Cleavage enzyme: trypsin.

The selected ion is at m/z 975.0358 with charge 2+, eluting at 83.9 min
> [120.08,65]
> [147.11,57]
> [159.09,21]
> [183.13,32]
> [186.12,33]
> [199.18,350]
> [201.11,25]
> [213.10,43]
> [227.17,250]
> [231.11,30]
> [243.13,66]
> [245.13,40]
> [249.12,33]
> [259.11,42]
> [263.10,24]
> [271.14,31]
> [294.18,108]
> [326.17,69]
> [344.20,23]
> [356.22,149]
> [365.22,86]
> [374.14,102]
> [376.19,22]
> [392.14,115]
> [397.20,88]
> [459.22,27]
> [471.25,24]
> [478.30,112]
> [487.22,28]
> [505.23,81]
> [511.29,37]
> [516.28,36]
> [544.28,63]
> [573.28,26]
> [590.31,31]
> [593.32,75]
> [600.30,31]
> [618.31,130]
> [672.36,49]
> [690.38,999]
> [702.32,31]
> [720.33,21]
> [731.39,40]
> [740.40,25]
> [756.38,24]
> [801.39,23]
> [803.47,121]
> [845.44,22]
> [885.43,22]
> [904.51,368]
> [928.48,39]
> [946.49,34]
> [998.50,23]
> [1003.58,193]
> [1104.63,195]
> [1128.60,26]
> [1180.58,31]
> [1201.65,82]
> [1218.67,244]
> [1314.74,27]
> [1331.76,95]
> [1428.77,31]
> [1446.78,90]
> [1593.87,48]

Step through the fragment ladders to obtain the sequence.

The neutral mass calculated from the precursor m/z 975.0358 and charge 2+ is 1948.057 Da.

y ladder, starting at 19.018 for water plus a proton, read from the C-terminus:
y1 147.11: +128.09 = K
y2 294.18: +147.07 = F
y3 365.22: +71.04 = A
y4 478.30: +113.08 = L/I
y6 690.38: +212.08 = tentatively D + P, order unknown
y7 803.47: +113.09 = L/I
y8 904.51: +101.04 = T
y9 1003.58: +99.07 = V
y10 1104.63: +101.05 = T
y11 1218.67: +114.04 = N
y12 1331.76: +113.09 = L/I
y13 1446.78: +115.02 = D
y14 1593.87: +147.09 = F
Interval from the last y ion to the full peptide (MH+): 355.19 = an unread stretch

b series from the N-terminal end, starting value H+ (1.007):
b2 227.17: +226.16 = maybe L/I + L/I
b3 356.22: +129.05 = E
b5 618.31: +262.09 = tentatively D + F, or M + M, order unknown
b6 731.39: +113.08 = L/I
b7 845.44: +114.05 = N
b8 946.49: +101.05 = T

Putting the steps together: [226.16]EFDLNTVTL[212.08]LAFK. This is not a full sequence. L stands for leucine or isoleucine, which have the same mass.

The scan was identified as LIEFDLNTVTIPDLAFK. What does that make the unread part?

LI accounts for the 226.16 gap (calc. 226.168).
PD accounts for the 212.08 gap (calc. 212.080).
Peptide mass: 1948.056 Da (calculated).

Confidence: 0.99
Annotated peaks: 120.08: immonium F, 147.11: y1, 199.18: a2, 227.17: b2, 243.13: internal-IE, 263.10: internal-FD, 294.18: y2, 326.17: internal-IPD, 356.22: b3, 365.22: y3, 374.14: internal-EFD-H2O, 392.14: internal-EFD, 478.30: y4, 505.23: internal-IEFD, 544.28: internal-PDLAF, 590.31: a5, 600.30: b5-H2O, 618.31: b5, 690.38: y6, 731.39: b6, 803.47: y7, 845.44: b7, 904.51: y8, 928.48: b8-H2O, 946.49: b8, 1003.58: y9, 1104.63: y10, 1128.60: b10-H2O, 1201.65: y11-NH3, 1218.67: y11, 1314.74: y12-NH3, 1331.76: y12, 1428.77: y13-H2O, 1446.78: y13, 1593.87: y14